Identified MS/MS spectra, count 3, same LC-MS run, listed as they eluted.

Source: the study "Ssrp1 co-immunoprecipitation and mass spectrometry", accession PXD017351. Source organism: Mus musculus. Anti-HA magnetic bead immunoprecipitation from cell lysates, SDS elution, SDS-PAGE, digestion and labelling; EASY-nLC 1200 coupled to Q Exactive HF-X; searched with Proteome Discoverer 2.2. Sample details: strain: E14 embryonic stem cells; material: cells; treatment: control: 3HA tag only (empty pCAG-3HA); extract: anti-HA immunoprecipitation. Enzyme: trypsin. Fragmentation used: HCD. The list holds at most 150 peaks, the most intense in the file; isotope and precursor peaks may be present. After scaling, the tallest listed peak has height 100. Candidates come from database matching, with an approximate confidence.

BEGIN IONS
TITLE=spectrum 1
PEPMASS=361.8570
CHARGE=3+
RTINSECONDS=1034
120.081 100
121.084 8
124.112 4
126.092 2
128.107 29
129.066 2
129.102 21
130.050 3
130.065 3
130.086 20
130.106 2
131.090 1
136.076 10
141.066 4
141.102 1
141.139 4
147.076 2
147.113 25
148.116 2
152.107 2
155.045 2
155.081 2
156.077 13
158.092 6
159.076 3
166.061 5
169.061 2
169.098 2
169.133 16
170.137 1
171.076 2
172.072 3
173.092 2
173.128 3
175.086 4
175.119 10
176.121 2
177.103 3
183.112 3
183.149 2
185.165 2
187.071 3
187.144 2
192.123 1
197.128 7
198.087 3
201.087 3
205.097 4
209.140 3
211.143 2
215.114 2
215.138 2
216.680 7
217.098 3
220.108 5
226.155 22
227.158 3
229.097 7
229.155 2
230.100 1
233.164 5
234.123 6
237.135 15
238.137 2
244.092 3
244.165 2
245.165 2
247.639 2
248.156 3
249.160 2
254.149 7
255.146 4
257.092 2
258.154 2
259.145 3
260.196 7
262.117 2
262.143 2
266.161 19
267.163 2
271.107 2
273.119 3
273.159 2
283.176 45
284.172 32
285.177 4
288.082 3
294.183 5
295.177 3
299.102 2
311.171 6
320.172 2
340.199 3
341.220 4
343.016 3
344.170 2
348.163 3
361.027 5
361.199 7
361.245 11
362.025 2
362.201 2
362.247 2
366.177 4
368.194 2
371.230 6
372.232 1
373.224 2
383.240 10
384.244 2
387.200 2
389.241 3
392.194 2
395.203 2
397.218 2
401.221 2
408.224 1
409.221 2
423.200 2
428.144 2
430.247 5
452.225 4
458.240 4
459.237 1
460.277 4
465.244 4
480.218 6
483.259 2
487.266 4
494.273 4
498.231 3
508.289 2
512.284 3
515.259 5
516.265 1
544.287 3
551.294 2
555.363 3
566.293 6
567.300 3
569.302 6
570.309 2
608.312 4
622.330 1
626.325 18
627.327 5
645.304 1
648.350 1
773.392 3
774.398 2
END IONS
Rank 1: GGT[Dehydrated]LFGGEVHK
Reliability: 85%
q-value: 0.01
Species: Mus musculus
Interpreted peaks:
y1	147.113
y2	284.172
y3	383.240
y3^2	192.123
y4	512.284
y5	569.302
y6	626.325
y7	773.392
y7^2	387.200
b3	198.087
b4	311.171
b5	458.240
b6	515.259
y1-H2O	129.102
y1-NH3	130.086
y2-H2O	266.161
y4-H2O	494.273
y4-H2O^2	247.639
y5-H2O	551.294
y6-H2O	608.312
a4	283.176
a5	430.247
a6	487.266
int GGE	244.092
int GT[Dehydrated]L	254.149
int FGG	262.117
int EVH	366.177
int GT[Dehydrated]LF	401.221
int GEVH	423.200
Imm-F	120.081
Imm-F+i	121.084
y1-NH3+i	131.090
y1+i	148.116
y2-H2O+i	267.163
y2+i	285.177
y3+i	384.244
b6+i	516.265
y5+i	570.309
y6+i	627.327
y7+i	774.398

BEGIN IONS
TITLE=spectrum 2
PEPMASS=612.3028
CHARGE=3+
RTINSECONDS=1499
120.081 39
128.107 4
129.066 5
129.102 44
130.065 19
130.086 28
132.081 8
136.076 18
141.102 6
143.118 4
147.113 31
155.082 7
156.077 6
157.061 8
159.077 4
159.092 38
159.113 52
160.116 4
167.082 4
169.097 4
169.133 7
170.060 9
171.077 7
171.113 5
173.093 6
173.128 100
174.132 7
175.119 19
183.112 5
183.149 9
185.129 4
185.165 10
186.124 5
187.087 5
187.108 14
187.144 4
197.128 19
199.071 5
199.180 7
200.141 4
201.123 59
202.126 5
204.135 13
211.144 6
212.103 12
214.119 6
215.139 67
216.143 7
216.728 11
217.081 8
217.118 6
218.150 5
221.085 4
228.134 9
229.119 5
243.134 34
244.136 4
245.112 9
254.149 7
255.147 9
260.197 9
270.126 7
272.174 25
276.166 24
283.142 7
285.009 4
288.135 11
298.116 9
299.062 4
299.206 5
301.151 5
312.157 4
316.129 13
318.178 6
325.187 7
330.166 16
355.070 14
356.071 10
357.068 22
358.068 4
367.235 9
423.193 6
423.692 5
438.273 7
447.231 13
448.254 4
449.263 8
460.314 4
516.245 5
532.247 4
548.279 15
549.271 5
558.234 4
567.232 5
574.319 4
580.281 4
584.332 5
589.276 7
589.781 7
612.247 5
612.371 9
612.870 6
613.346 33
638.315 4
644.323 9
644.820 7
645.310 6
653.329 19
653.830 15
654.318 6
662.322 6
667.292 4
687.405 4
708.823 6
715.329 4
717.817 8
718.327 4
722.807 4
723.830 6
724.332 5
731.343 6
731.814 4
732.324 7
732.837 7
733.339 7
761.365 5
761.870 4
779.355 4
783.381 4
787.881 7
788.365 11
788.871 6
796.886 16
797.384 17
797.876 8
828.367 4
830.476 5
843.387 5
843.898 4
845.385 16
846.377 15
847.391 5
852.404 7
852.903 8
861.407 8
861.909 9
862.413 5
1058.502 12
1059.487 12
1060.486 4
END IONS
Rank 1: IEASEPSFPLHESILK + a calcium ion in place of two protons (+37.947 Da) (site open)
Reliability: 90%
Species: Mus musculus
Interpreted peaks:
y1	147.113
y2	260.197
y3^2	187.144
y4	460.314
y11^2	653.329
y13^2	761.365
y14^2	796.886
b2	243.134
b8	861.407
b13^2	731.814
y1-H2O	129.102
y1-NH3	130.086
y11-H2O^2	644.323
y14-H2O^2	787.881
y15-H2O^2	852.404
b8-H2O	843.387
b13-H2O^2	722.807
b14-H2O^2	779.355
a2	215.139
Imm-F	120.081
a2+i	216.143
b2+i	244.136
y11-H2O^2+i	644.820
y11^2+i	653.830
y13^2+i	761.870
y14^2+i	797.384
y15-H2O^2+i	852.903
b8+i	862.413

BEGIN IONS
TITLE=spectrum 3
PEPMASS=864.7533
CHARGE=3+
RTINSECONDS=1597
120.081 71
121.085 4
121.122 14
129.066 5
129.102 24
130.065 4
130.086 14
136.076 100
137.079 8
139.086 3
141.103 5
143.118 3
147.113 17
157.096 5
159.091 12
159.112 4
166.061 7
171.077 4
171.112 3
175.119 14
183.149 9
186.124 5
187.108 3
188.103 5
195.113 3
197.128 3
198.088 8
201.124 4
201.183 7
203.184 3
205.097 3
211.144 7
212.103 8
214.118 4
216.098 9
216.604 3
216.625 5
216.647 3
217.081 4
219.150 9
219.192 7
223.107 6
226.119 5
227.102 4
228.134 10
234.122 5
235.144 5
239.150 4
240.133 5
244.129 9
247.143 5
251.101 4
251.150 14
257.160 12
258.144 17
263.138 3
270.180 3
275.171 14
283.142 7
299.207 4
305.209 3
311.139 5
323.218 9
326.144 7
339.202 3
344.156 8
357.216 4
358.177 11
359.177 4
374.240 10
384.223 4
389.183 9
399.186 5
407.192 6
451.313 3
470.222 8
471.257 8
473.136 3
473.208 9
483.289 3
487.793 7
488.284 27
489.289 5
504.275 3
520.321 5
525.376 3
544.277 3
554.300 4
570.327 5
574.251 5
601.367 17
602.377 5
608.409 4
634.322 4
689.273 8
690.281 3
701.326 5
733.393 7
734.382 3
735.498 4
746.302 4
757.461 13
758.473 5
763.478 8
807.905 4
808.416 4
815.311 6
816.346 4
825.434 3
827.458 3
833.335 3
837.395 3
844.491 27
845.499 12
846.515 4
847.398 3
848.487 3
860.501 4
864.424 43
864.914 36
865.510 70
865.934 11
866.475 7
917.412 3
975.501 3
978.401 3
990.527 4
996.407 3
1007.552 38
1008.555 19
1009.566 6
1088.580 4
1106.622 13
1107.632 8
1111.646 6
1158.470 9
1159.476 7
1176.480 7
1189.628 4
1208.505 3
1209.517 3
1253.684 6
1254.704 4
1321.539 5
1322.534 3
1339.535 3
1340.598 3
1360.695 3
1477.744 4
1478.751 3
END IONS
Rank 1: NTQPIM[Oxidation]DTDGSYFVYSK[Formyl]LNVQK
Reliability: 90%
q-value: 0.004
Interpreted peaks:
y1	147.113
y2	275.171
y3	374.240
y4	488.284
y5	601.367
y6	757.461
y7	844.491
y8	1007.552
y8^2	504.275
y9	1106.622
y10	1253.684
b2	216.098
b3	344.156
b5	554.300
b6	701.326
b7	816.346
b8	917.412
b11	1176.480
b12	1339.535
y1-H2O	129.102
y1-NH3	130.086
y2-H2O	257.160
y2-NH3	258.144
y3-NH3	357.216
y4-NH3	471.257
y7-NH3	827.458
y8-NH3	990.527
b2-H2O	198.088
b3-H2O	326.144
b11-H2O	1158.470
b12-H2O	1321.539
a2	188.103
int PI-CO	183.149
int NV-CO	186.124
int PI	211.144
int NV	214.118
int DT	217.081
int FV-CO	219.150
int SY-CO	223.107
int QP	226.119
int LN	228.134
int VY-CO	235.144
int SK[Formyl]	244.129
int FV	247.143
int SY	251.101
int VY	263.138
int K[Formyl]L	270.180
int YF-CO	283.142
int YF	311.139
int QPI	339.202
int PIM[Oxidation]	358.177
int K[Formyl]LN	384.223
int YSK[Formyl]-H2O	389.183
int YSK[Formyl]	407.192
int PIM[Oxidation]D	473.208
int PIM[Oxidation]DT	574.251
Imm-F	120.081
Imm-Y	136.076
Imm-F+i	121.085
Imm-Y+i	137.079
int PIM[Oxidation]+i	359.177
y4+i	489.289
y7+i	845.499
y8+i	1008.555
y8+2i	1009.566
y9+i	1107.632
b11-H2O+i	1159.476
b12-H2O+i	1322.534